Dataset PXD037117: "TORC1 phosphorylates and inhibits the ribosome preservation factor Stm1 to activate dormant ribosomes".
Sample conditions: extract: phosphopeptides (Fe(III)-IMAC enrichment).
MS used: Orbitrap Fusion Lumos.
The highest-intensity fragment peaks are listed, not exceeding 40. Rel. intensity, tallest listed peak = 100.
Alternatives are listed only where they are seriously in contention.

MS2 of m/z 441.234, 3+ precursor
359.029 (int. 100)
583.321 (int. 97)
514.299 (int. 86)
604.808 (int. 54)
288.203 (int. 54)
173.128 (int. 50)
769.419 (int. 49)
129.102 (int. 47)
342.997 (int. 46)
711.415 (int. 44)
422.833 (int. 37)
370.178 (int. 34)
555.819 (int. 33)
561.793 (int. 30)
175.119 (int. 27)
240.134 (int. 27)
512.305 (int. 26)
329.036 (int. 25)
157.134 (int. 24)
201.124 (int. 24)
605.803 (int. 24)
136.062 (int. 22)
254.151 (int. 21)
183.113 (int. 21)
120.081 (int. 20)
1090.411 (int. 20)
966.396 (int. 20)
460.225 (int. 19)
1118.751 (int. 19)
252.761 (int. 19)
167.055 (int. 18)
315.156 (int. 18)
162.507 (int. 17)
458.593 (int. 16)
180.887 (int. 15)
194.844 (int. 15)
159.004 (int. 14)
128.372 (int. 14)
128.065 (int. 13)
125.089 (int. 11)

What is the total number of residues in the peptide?
Its length is 11 residues.

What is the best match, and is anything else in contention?
LSALQKS(+79.97)PELR (very strong, 99%)

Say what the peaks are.
a2 173.128 | y1 175.119 | b2-H2O 183.113 | b2 201.124 | b3-H2O 254.151 | y2 288.203 | y7-H2O++ 460.225 | y9-H3PO4++ 512.305 | y4 514.299 | y10-H3PO4++ 555.819 | y5-H3PO4 583.321 | y10++ 604.808 | y6-H3PO4 711.415

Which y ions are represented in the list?
y1, y2, y4 and y10.

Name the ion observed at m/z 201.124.
m/z 201.124 = b2; the first 2 residues (LS), charge 1+.

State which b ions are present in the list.
b2.